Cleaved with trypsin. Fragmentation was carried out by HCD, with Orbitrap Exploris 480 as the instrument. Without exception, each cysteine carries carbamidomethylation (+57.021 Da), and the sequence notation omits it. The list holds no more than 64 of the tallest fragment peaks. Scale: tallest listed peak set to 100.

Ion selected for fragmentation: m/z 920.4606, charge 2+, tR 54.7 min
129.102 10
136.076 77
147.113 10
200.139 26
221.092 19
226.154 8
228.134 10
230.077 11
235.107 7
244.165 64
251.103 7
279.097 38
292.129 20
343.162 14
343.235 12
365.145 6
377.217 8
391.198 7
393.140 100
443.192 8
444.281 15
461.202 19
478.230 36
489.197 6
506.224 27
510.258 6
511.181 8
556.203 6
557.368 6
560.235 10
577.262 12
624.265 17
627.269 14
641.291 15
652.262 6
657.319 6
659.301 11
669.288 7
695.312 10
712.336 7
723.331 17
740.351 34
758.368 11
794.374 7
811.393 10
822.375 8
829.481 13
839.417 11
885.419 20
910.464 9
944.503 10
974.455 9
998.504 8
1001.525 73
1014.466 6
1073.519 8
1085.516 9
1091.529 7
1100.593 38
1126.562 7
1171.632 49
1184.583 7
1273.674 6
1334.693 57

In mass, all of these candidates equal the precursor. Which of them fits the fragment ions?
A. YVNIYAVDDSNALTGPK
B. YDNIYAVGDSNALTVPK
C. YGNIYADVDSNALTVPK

Select B (YDNIYAVGDSNALTVPK). Matching b and y ions: 2 for A, 15 for B and 8 for C.

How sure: 99%
Annotation: y1-H2O at 129.102, imm Y at 136.076, y1 at 147.113, int. NI-CO at 200.139, y2-H2O at 226.154, int. NI at 228.134, int. DN at 230.077, int. YA at 235.107, y2 at 244.165, a2 at 251.103, b2 at 279.097, int. DNI at 343.162, y3 at 343.235, a3 at 365.145, int. NIY at 391.198, b3 at 393.140, y4 at 444.281, a4 at 478.230, b4-NH3 at 489.197, b4 at 506.224, y5 at 557.368, a5 at 641.291, b5-NH3 at 652.262, b5 at 669.288, y8 at 829.481, y9 at 944.503, y10 at 1001.525, y11 at 1100.593, y12 at 1171.632, y13 at 1334.693